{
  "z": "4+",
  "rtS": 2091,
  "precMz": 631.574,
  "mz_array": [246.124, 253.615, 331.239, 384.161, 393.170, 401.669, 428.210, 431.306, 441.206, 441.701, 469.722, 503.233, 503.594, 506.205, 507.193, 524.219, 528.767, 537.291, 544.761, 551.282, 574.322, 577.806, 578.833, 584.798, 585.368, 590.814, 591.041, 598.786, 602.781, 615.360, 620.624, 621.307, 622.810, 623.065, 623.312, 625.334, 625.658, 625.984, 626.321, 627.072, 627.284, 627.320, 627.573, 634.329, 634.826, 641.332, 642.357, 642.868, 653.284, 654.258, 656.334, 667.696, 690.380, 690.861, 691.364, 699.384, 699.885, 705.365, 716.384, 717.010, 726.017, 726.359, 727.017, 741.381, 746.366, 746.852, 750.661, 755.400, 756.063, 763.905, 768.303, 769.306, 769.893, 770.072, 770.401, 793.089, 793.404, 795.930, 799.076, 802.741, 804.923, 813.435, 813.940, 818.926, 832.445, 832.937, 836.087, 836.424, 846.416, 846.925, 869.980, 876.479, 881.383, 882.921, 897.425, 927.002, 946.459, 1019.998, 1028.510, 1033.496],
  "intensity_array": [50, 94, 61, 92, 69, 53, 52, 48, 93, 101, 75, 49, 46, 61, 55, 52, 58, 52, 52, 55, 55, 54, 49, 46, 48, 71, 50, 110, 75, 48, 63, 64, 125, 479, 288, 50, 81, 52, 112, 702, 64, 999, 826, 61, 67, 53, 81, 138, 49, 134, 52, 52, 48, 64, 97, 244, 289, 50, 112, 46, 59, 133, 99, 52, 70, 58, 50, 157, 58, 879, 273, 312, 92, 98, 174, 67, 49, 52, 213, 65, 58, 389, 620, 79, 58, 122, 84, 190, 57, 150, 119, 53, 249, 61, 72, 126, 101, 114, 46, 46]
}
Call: QSGNHFNIVENQLRDGVFHIAK (confidence 99%)
Chemical formula: C111H171N35O33; Theoretical neutral mass: 2522.2779 Da; Intensity explained: 57%; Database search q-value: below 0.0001; Neutral mass: 2522.267 Da; Order taken from the database: G3-H5, Q12-V17, H19-K22
Fragment annotation:
mz,ion
384.16,b7-H2O++
393.17,b7++
506.21,b5-H2O
507.19,b5-NH3
524.22,b5
577.81,y20++++
615.36,y5
627.07,p-H2O++++
627.32,p-NH3++++
627.57,p-NH3++++ isotope
642.36,y11++
653.28,b6-H2O
654.26,b6-NH3
690.38,y12-H2O++
690.86,y12-NH3++
691.36,y12-NH3++ isotope
699.38,y12++
699.89,y12++ isotope
755.40,y13-NH3++
763.91,y13++
768.30,b7-NH3
770.07,y20+++
770.40,y20+++ isotope
799.08,y21+++
804.92,y14-NH3++
813.44,y14++
813.94,y14++ isotope
869.98,y15++
881.38,b8-NH3
927.00,y16++
946.46,b17-NH3++
1020.00,b18-NH3++
1028.51,b18++

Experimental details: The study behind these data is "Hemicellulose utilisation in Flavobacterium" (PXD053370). Taxon: Flavobacterium sp. F52. Sample conditions: strain: DSM2064 (UW101); material: whole cells; medium: minimal A medium with glucose. Protein digestion was performed with trypsin. Instrument = Orbitrap Fusion.